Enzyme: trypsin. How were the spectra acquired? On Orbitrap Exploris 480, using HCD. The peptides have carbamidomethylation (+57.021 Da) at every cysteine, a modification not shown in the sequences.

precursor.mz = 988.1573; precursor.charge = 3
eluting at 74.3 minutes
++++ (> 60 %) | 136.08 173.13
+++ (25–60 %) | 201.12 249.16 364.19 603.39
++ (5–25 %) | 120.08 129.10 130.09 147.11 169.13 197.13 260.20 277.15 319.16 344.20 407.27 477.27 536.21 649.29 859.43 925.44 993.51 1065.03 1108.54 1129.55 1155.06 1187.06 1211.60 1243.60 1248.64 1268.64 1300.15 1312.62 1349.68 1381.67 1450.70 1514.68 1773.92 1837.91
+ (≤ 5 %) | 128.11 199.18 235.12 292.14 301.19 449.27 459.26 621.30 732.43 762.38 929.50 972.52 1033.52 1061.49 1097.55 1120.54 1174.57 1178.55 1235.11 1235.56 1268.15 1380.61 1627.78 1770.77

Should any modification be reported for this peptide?
Yes, list oxidation on M20.

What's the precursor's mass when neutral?
The m/z less the proton mass (1.00728), all multiplied by 3, is 2961.450 Da.

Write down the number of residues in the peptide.
The peptide is 26 residues long.

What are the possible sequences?
SIYLVDEAPHPLLSDGFDNM[+15.9949]EPVFLK (0.99)

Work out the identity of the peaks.
y1 147.11, y2 260.20, y3 407.27, y5 603.39, y6 732.43, y8 993.51, y9 1108.54, y11 1312.62, y13 1514.68, y14 1627.78, y16 1837.91, y22++ 1243.60, y23++ 1300.15, y24++ 1381.67, b2 201.12, b3 364.19, b4 477.27, y1-H2O 129.10, y1-NH3 130.09, y8-CH4SO 929.50, y16-CH4SO 1773.92, y22-CH4SO++ 1211.60, y23-CH4SO++ 1268.15, y24-CH4SO++ 1349.68, b4-H2O 459.26, a2 173.13, a4 449.27, int. PV-CO 169.13, int. PV 197.13, int. PH 235.12, int. IY-CO 249.16, int. IY 277.15, int. PVF 344.20, F immonium 120.08, Y immonium 136.08, y23-CH4SO++ iso1 1268.64

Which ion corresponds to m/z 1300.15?
m/z: 1300.15 | Ion: y23++ | Description: the last 23 residues (LVDEAPHPLLSDGFDNMEPVFLK), charge 2+

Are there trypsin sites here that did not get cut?
No, none.